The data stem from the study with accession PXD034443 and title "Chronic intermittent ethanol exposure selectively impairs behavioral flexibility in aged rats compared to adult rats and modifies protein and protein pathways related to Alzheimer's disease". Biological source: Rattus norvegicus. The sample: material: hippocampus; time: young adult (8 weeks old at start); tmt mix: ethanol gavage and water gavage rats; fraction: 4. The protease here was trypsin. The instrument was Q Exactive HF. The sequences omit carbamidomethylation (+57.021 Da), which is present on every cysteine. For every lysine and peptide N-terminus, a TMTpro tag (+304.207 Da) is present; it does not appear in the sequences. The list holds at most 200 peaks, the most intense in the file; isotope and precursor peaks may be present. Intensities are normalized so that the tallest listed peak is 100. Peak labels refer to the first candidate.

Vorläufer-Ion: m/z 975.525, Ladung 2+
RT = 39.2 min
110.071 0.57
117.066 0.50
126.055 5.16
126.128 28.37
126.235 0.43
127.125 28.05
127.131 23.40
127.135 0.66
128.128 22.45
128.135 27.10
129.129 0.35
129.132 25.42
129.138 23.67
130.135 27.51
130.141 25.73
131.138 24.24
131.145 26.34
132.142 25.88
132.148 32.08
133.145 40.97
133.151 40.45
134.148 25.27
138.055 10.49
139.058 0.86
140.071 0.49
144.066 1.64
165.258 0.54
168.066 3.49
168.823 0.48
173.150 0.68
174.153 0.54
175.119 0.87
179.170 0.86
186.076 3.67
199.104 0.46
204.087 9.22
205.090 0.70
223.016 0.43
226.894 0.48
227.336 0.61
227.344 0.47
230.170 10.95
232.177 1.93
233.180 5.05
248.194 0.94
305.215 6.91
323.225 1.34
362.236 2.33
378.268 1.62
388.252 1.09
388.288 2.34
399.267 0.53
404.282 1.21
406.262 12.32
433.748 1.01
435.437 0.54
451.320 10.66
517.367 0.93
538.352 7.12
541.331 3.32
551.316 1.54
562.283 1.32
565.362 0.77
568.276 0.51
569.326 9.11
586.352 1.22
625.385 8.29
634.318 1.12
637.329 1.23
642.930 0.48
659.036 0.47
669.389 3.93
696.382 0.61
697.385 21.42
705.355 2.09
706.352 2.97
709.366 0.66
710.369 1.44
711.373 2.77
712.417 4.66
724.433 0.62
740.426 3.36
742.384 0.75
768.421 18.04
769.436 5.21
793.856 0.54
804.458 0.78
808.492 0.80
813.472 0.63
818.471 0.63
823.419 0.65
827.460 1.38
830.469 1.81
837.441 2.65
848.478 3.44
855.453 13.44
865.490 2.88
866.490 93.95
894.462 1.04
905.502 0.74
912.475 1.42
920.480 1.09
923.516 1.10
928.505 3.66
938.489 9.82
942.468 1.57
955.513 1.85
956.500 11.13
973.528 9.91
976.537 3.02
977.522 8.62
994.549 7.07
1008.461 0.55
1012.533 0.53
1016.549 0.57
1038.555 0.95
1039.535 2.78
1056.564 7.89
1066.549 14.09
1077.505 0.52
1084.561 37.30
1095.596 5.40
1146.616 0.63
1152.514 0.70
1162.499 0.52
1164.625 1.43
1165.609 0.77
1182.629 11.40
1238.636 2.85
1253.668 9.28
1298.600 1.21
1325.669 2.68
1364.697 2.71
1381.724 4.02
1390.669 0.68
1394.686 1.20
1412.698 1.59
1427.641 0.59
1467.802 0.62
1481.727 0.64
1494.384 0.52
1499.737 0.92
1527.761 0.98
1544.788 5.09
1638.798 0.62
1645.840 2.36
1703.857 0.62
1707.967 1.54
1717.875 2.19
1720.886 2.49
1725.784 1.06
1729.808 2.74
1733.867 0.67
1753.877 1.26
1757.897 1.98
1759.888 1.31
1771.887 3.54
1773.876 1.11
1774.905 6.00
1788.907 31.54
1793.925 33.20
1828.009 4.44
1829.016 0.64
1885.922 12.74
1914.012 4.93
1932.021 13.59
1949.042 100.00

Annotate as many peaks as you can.
451.32 y1 | 538.35 y2 | 625.39 y3 | 712.42 y4 | 769.44 y5 | 866.49 y6 | 433.75 y6^2+ | 994.55 y7 | 1095.60 y8 | 1182.63 y9 | 1253.67 y10 | 1381.72 y11 | 1544.79 y12 | 406.26 b1 | 569.33 b2 | 697.39 b3 | 768.42 b4 | 855.45 b5 | 956.50 b6 | 1084.56 b7 | 1238.64 b9 | 1325.67 b10 | 1412.70 b11 | 1499.74 b12 | 848.48 y6-H2O | 977.52 y7-NH3 | 1164.63 y9-H2O | 1165.61 y9-NH3 | 1364.70 y11-NH3 | 1527.76 y12-NH3 | 551.32 b2-H2O | 837.44 b5-H2O | 938.49 b6-H2O | 1066.55 b7-H2O | 1394.69 b11-H2O | 1481.73 b12-H2O | 378.27 a1 | 541.33 a2 | 669.39 a3 | 740.43 a4 | 827.46 a5 | 928.51 a6 | 1056.56 a7 | 305.22 intact tag | 126.13 reporter | 127.13 reporter | 127.13 reporter | 127.14 reporter | 128.13 reporter | 128.14 reporter | 129.13 reporter | 129.13 reporter | 129.14 reporter | 130.14 reporter | 130.14 reporter | 131.14 reporter | 131.15 reporter | 132.14 reporter | 132.15 reporter | 133.15 reporter | 133.15 reporter | 134.15 reporter

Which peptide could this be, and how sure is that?
TYQASTQPGSSSK
Match confidence: 0.99
Also possible: nothing close

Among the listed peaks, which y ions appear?
y1, y2, y3, y4, y5, y6, y7, y8, y9, y10, y11 and y12.

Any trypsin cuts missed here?
Missed cleavages: none.